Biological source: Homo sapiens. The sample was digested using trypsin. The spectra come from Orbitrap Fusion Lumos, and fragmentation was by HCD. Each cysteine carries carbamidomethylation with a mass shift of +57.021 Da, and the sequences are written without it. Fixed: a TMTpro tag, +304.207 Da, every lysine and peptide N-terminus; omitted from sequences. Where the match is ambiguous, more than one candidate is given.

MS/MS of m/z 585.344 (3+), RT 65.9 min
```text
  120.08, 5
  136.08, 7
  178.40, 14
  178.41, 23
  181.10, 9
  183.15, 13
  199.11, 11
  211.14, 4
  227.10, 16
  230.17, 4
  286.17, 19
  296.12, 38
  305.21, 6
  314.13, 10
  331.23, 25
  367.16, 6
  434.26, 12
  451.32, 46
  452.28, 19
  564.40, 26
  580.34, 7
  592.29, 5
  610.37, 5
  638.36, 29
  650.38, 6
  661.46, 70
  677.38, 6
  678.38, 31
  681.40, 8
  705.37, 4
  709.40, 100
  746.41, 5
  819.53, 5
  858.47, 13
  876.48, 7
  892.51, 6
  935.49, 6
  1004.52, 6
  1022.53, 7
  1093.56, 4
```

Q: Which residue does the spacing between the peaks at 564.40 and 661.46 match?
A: The gap is 97.06, which matches proline (P), residue mass 97.05.

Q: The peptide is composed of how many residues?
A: It contains 10 residues.

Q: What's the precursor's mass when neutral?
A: (m/z − 1.00728) × 3 = 1753.010 Da.

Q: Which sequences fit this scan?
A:
1. FWAPESAPLK 0.99

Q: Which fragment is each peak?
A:
* 451.32 = y1
* 564.40 = y2
* 661.46 = y3
* 331.23 = y3++
* 819.53 = y5
* 452.28 = b1
* 638.36 = b2
* 709.40 = b3
* 935.49 = b5
* 1022.53 = b6
* 1093.56 = b7
* 1004.52 = b6-H2O
* 610.37 = a2
* 681.40 = a3
* 183.15 = int PL-CO
* 199.11 = int PE-CO
* 211.14 = int PL
* 227.10 = int PE
* 296.12 = int PES-H2O
* 314.13 = int PES
* 120.08 = immonium F
* 305.21 = tag ion